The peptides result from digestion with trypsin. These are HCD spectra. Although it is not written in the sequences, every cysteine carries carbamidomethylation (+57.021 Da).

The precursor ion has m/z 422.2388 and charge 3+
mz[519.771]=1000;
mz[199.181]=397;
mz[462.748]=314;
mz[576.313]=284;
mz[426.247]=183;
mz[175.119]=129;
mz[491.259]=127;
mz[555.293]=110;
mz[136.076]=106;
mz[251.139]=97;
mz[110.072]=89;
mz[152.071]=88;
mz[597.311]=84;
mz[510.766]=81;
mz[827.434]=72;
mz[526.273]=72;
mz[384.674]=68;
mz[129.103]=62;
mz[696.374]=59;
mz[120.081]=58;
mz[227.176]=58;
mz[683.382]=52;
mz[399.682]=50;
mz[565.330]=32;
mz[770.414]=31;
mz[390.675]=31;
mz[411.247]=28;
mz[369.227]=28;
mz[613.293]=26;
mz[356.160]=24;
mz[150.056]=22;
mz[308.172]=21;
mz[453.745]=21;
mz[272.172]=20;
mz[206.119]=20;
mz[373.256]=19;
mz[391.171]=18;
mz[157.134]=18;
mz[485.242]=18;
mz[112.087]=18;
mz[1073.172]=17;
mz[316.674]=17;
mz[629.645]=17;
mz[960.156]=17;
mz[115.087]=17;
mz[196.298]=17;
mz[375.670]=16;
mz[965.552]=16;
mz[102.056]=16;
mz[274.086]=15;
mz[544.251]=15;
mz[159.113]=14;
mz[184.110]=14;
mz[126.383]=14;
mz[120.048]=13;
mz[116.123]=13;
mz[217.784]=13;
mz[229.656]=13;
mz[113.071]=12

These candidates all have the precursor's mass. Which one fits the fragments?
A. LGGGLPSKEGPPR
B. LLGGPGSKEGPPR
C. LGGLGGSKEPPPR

Answer: B (LLGGPGSKEGPPR). The b and y ions that match come to 8 for A, 13 for B and 5 for C.

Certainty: very strong, 99%
Fragment ions: Imm-E (102.056); Imm-R-NH3 (112.087); y1 (175.119); a2 (199.181); b2 (227.176); y2 (272.172); y3 (369.227); y4 (426.247); y9-H2O++ (453.745); y9++ (462.748); y10++ (491.259); y11-H2O++ (510.766); y11++ (519.771); y5 (555.293); y12++ (576.313); y6 (683.382); y7 (770.414); y8 (827.434)